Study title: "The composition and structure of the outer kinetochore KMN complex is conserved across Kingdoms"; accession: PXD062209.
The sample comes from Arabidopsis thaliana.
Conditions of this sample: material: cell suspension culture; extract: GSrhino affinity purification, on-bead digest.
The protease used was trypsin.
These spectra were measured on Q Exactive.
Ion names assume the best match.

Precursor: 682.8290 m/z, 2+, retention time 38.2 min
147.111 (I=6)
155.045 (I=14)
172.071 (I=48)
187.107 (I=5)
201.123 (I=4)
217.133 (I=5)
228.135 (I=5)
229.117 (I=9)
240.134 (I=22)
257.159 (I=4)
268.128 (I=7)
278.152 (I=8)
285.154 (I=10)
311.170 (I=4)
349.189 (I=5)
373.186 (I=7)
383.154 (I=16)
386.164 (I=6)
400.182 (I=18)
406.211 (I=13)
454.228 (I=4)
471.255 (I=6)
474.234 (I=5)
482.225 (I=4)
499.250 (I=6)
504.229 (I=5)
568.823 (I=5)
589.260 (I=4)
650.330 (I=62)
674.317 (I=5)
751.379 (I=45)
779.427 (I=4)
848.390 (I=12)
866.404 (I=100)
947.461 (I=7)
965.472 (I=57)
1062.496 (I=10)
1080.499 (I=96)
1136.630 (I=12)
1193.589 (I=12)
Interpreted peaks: 147.111: y1 +K; 278.152: y2 +M; 349.189: y3 +A; 406.211: y4 +G; 650.330: y6 +PF; 751.379: y7 +T; 866.404: y8 +D; 965.472: y9 +V; 1080.499: y10 +D; 1193.589: y11 +I; 172.071: b2 +GN; 285.154: b3 +I; 400.182: b4 +D; 499.250: b5 +V; 848.390: y8-18; 947.461: y9-18; 474.234: y9-18^2; 1062.496: y10-18; 155.045: b2-17; 268.128: b3-17; 383.154: b4-17; 482.225: b5-17; 257.159: a3; 471.255: a5; 674.317: parent-17^2; 201.123: int ID-28; 228.135: int NI; 229.117: int ID; 373.186: int PFGA; 504.229: int PFGAM
Best hit: GNIDVDTPFGAMK
Match confidence: confident, 99%
Runners-up: none
Formula: C59H93N15O20S; Observed mass: 1363.643 Da